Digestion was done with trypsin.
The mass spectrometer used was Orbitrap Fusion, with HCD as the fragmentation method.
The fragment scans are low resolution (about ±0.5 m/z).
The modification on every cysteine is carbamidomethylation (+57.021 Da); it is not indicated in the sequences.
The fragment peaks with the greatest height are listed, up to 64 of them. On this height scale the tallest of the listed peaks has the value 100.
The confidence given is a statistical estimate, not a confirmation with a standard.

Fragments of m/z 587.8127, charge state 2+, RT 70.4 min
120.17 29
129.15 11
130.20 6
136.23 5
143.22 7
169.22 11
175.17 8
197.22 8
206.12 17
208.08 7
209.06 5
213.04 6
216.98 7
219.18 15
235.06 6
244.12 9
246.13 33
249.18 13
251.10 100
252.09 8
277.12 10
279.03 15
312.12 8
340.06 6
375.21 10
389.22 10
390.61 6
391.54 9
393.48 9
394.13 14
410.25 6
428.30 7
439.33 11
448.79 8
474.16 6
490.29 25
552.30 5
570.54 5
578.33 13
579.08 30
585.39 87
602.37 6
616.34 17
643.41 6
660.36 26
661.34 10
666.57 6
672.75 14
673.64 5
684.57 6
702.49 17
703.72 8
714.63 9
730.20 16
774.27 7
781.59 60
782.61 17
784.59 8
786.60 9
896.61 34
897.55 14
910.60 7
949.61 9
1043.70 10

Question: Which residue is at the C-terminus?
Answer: Residue: lysine (K).

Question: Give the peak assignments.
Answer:
m/z 120.17: F immonium
m/z 129.15: y1-18
m/z 251.10: a2
m/z 279.03: b2
m/z 389.22: y3
m/z 391.54: y7(2+)
m/z 394.13: b3
m/z 448.79: y8(2+)
m/z 579.08: parent-18(2+)
m/z 585.39: y5
m/z 666.57: y6-18
m/z 684.57: y6
m/z 781.59: y7
m/z 782.61: y7 M+1
m/z 786.60: b7
m/z 896.61: y8
m/z 897.55: y8 M+1
m/z 1043.70: y9

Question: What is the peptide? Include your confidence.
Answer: MFDPVPVLEK
How sure: secure
Next best: none in contention

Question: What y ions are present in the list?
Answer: y3, y5, y6, y7, y8 and y9.

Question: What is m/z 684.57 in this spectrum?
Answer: The identity of the m/z 684.57 peak is y6: the last 6 residues (VPVLEK), charge 1+.

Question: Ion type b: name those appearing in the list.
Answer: b2, b3 and b7.